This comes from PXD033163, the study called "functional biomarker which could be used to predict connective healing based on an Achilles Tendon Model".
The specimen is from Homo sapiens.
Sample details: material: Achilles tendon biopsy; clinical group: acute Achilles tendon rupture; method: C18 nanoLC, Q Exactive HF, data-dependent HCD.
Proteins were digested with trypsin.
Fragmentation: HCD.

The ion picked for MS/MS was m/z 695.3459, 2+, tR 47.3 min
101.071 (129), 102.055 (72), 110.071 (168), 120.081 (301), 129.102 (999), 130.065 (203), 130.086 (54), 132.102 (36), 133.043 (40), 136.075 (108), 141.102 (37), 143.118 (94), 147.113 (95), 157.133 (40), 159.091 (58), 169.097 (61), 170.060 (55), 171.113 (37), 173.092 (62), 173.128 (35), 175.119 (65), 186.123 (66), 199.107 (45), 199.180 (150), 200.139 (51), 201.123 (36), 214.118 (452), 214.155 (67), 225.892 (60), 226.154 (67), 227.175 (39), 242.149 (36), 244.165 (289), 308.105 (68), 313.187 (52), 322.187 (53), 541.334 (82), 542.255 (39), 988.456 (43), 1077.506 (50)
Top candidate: [Carbamidomethyl]-VGVNDFC[Carbamidomethyl]PTVPK, likely, 75%
Neutral mass: 1388.677 Da
Fragment assignments:
120.081: Imm-F
129.102: a1+
130.086: y1-NH3+
133.043: Imm-C(cam)
147.113: y1+
171.113: internal PT-CO
173.128: internal TV-CO
186.123: a2+
199.107: internal PT
201.123: internal TV
214.118: b2+
226.154: y2-H2O+
244.165: y2+
308.105: internal FC[Carbamidomethyl]
313.187: b3+
541.334: y5+
542.255: b5+
1077.506: y9+